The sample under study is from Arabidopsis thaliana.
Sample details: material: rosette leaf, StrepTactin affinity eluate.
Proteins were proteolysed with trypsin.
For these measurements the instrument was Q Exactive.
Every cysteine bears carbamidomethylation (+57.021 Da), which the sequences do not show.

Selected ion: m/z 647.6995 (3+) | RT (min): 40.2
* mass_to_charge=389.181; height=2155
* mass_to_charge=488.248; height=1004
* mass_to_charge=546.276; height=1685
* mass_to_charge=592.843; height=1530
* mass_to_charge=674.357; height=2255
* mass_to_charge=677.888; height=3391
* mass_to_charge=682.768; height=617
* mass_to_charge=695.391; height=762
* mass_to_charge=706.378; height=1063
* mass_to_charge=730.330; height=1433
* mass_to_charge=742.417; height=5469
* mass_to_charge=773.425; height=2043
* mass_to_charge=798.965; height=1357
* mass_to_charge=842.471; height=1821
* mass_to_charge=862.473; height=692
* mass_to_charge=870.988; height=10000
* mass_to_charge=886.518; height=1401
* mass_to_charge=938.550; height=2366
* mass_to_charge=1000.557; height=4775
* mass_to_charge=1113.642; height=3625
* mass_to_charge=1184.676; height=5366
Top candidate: SIGSIEGLALNLVKDQQR 99%
Formula: C83H145N25O28
Monoisotopic mass: 1940.0691 Da
Error: +3.9 ppm
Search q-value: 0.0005
Precursor neutral mass: 1940.077 Da
Stretches of unproven order: S1-I2, G7-L8, K14-R18
Peaks accounted for:
* mass_to_charge=389.181; height=2155; ann=none
* mass_to_charge=488.248; height=1004; ann=none
* mass_to_charge=546.276; height=1685; ann=none
* mass_to_charge=592.843; height=1530; ann=y10(2+)
* mass_to_charge=674.357; height=2255; ann=y5
* mass_to_charge=677.888; height=3391; ann=y12(2+)
* mass_to_charge=682.768; height=617; ann=none
* mass_to_charge=695.391; height=762; ann=none
* mass_to_charge=706.378; height=1063; ann=none
* mass_to_charge=730.330; height=1433; ann=none
* mass_to_charge=742.417; height=5469; ann=y13(2+)
* mass_to_charge=773.425; height=2043; ann=y6
* mass_to_charge=798.965; height=1357; ann=y14(2+)
* mass_to_charge=842.471; height=1821; ann=y15(2+)
* mass_to_charge=862.473; height=692; ann=y16-NH3(2+)
* mass_to_charge=870.988; height=10000; ann=y16(2+)
* mass_to_charge=886.518; height=1401; ann=y7
* mass_to_charge=938.550; height=2366; ann=none
* mass_to_charge=1000.557; height=4775; ann=y8
* mass_to_charge=1113.642; height=3625; ann=y9
* mass_to_charge=1184.676; height=5366; ann=y10